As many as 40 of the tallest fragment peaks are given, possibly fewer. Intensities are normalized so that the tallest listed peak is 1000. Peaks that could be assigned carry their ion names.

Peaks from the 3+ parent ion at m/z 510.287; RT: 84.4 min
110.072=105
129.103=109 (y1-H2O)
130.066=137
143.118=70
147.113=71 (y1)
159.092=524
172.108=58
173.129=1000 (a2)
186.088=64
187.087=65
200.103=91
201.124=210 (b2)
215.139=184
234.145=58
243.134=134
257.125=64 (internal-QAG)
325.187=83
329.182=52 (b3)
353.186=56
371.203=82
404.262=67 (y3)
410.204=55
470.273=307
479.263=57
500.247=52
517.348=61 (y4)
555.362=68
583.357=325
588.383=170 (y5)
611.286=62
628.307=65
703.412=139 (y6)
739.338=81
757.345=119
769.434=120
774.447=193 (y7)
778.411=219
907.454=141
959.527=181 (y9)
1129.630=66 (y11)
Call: TVQAGLGQADALTRK
Confidence: 99%
Mods: none
Chemical formula: C64H113N21O22
Share of listed intensity explained: 41%
Backbone bonds with an ion: 10 of 14
Organism: Homo sapiens
Stretches of unproven order: T1-V2, G5-L6, G7-Q8, T13-R14

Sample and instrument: Derived from Homo sapiens. Sample details: strain: HEK293T; material: cells; method: Q Exactive, data-dependent MS/MS. The proteins had been digested by trypsin. Ions fragmented via HCD.